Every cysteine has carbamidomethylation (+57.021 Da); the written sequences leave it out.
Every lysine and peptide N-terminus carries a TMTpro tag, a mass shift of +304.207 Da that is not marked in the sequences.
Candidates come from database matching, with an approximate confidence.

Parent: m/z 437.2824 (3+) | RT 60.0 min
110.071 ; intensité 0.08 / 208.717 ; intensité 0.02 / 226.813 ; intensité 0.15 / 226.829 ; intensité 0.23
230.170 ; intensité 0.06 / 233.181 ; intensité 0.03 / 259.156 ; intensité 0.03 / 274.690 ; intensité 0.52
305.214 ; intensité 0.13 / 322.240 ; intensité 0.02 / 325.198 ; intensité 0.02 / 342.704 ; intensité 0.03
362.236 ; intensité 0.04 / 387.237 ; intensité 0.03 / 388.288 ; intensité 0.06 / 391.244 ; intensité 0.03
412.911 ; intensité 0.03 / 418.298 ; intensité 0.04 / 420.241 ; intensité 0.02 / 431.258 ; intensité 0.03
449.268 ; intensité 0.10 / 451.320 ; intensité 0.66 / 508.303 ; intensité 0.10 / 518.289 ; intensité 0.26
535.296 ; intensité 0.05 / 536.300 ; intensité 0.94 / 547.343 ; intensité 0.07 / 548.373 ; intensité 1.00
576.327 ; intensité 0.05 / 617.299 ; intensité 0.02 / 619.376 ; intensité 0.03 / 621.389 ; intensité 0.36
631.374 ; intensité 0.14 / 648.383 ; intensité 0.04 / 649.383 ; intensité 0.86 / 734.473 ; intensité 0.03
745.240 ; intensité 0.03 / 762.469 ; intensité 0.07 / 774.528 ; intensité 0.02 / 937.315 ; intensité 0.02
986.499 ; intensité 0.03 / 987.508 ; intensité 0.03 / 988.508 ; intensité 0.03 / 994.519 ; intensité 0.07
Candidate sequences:
1. GSSLLPK [99%]
Modified residues: only the fixed ones; Chemical formula: C47[13C]14H106N10[15N]4O16; Calculated monoisotopic mass: 1308.8262 Da; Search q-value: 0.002; Measured neutral mass: 1308.825 Da; Residues the ladder does not order: none
Labelled peaks: {"y2 2+": 274.690, "whole tag": 305.214, "b1": 362.236, "b2-H2O": 431.258, "b2": 449.268, "y1": 451.320, "a3": 508.303, "b3-H2O": 518.289, "b3": 536.300, "y2": 548.373, "a4": 621.389, "b4-H2O": 631.374, "b4": 649.383, "a5": 734.473, "b5": 762.469}

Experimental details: Digestion: trypsin. Instrument used: Orbitrap Fusion Lumos.